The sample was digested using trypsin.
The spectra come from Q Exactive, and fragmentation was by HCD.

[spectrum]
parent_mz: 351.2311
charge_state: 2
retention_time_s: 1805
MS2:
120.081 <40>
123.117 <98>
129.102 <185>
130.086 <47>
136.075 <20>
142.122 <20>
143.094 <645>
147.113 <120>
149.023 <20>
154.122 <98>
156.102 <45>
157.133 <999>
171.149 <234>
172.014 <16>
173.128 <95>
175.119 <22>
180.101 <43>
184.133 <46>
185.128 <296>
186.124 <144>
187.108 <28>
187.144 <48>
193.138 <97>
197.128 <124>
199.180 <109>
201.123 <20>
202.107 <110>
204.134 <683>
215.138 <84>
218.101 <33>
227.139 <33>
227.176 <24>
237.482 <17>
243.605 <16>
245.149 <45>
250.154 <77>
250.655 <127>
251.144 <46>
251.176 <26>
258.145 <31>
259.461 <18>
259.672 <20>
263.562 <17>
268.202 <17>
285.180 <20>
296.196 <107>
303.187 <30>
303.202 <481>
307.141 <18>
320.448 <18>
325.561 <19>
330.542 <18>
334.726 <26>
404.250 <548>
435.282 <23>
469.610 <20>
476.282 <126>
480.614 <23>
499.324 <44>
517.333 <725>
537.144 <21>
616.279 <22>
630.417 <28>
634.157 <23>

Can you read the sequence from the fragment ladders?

The precursor, m/z 351.2311 with charge state 2+, has neutral mass 700.448 Da.

y series, read from the C-terminus, beginning at water plus a proton (19.018):
y1 147.113: +128.095 = K
y2 204.134: +57.021 = G
y3 303.202: +99.068 = V
y4 404.250: +101.048 = T
y5 517.333: +113.083 = L/I
y6 630.417: +113.084 = L/I
Beyond the last y ion, up to the whole peptide (MH+): 71.04 = A

Match = ALITVGK, mass (calc.) = 700.448 Da. These steps cannot tell L from I.

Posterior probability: 0.99
Peak assignments:
- y1-H2O+, 129.102
- y1-NH3+, 130.086
- y1+, 147.113
- a2+, 157.133
- int. TV-CO, 173.128
- b2+, 185.128
- y2-H2O+, 186.124
- y2-NH3+, 187.108
- int. IT-CO, 187.144
- int. IT-H2O, 197.128
- int. LI-CO, 199.180
- int. TV, 201.123
- y2+, 204.134
- int. IT, 215.138
- int. LI, 227.176
- y5-NH3++, 250.655
- int. TVG, 258.145
- y3+, 303.202
- y4+, 404.250
- y5-H2O+, 499.324
- y5+, 517.333
- y6+, 630.417